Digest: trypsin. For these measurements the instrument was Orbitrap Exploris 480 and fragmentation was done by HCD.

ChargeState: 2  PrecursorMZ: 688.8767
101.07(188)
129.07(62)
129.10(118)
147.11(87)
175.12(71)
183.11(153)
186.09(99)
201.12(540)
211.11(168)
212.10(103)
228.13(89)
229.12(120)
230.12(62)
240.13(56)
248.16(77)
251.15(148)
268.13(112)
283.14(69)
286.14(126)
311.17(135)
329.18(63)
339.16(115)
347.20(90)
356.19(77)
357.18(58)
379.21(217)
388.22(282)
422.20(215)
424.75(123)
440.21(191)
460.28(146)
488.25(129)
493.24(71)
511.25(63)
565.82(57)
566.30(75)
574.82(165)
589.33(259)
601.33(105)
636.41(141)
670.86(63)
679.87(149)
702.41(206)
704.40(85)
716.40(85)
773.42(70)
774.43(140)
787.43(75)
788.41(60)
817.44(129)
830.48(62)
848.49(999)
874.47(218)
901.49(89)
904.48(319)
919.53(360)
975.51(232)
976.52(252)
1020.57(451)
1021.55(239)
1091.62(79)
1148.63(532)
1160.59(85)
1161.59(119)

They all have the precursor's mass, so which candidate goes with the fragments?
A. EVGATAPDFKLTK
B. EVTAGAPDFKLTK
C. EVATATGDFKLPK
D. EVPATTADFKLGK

The answer is A.

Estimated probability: 99%
Ion assignments:
848.49: y7
201.12: a2
1148.63: y11
1020.57: y9
919.53: y8
440.21: b5-H2O
101.07: internal GA-CO
211.11: b2-H2O
574.82: y11 2+
679.87: precursor-H2O 2+
636.41: y5
488.25: internal PDFK
286.14: b3
424.75: y7 2+
229.12: b2
129.10: y1-H2O
339.16: b4-H2O
268.13: b3-H2O
601.33: internal PDFKL
212.10: internal GAT-H2O
228.13: internal VGA
147.11: y1
1091.62: y10
248.16: y2
329.18: a4
511.25: b6-H2O
230.12: internal GAT
129.07: internal GA
830.48: y7-H2O
357.18: b4
565.82: y11-H2O 2+